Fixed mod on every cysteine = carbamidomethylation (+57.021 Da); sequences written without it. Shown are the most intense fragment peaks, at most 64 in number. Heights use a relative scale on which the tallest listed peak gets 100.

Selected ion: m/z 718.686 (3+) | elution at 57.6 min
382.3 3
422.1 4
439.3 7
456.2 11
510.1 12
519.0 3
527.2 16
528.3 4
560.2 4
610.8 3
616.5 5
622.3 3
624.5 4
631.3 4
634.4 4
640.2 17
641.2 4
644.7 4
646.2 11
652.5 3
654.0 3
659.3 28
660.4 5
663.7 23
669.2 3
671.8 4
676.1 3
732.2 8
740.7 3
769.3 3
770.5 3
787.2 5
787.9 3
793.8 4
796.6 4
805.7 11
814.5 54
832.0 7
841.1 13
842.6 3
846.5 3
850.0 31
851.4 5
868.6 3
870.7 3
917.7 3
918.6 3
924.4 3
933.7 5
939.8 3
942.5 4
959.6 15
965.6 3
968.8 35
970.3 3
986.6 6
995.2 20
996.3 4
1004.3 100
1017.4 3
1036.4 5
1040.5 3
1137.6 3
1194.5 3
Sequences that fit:
* AAQNAAPNLNATTEQPKNTAE 99%
Modified residues: none; Molecular formula: C88H144N28O35; Calculated monoisotopic mass: 2153.0349 Da; Matched intensity: 60%; Cleavages seen: 9 of 20; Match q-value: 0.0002; Protein's organism: Schizosaccharomyces pombe; Neutral mass: 2153.036 Da
Peak assignments:
  659.3 y6
  1017.4 y9
  814.5 y15^2
  850.0 y16^2
  942.5 y18^2
  456.2 b5
  527.2 b6
  851.4 b9
  965.6 b10
  1137.6 b12
  968.8 b19^2
  1004.3 b20^2
  841.1 y16-18^2
  959.6 b19-18^2
  995.2 b20-18^2
  528.3 b6 iso1
  660.4 y6 iso1

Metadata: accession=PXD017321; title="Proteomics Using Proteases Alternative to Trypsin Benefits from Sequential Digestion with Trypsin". The sample is from Schizosaccharomyces pombe OY26. Recorded for this sample: strain: oy26; material: whole cell lysate; extract: in-gel digest with GluC. Protein cleavage by Glu-C. Acquisition: CID on LTQ Orbitrap Elite. Low-resolution MS/MS; allow 0.5 m/z on fragment masses.